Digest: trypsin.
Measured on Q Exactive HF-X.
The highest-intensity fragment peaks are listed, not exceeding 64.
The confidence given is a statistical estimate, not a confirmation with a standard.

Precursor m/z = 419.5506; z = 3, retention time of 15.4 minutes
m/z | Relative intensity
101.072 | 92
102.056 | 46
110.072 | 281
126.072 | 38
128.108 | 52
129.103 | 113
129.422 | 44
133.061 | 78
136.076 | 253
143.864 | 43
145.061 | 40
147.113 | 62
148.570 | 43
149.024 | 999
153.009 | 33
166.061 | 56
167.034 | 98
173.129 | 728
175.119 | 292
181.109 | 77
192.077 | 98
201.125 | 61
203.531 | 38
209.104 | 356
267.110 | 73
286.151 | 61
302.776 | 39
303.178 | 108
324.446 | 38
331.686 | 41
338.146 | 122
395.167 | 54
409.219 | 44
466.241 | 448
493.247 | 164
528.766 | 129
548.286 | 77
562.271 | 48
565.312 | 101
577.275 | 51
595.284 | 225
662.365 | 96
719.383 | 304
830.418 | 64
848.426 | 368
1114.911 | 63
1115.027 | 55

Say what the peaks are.
101.07 = imm Q | 102.06 = imm E | 110.07 = imm H | 136.08 = imm Y | 173.13 = a2 | 175.12 = y1 | 181.11 = internal AH-28 | 201.13 = b2 | 209.10 = internal AH | 267.11 = internal HE | 286.15 = y2-17 | 303.18 = y2 | 331.69 = y5(2+) | 338.15 = internal AHE | 395.17 = internal AHEG | 409.22 = b4 | 466.24 = y3 | 493.25 = y8(2+) | 528.77 = y9(2+) | 548.29 = y4-17 | 565.31 = y4 | 577.28 = b6-18 | 595.28 = b6 | 662.37 = y5 | 719.38 = y6 | 830.42 = y7-18 | 848.43 = y7

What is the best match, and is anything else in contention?
TVAHEGPVYQR
Posterior probability: 0.99

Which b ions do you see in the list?
b2, b4 and b6.

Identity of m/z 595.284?
m/z 595.284: b6, the first 6 residues (TVAHEG), charge 1+.

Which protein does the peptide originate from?
Phosphoribosylformylglycinamidine synthase subunit PurL (purL, P9WHL7, Mycobacterium tuberculosis), residues 392 to 402.

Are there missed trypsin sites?
Count: 0.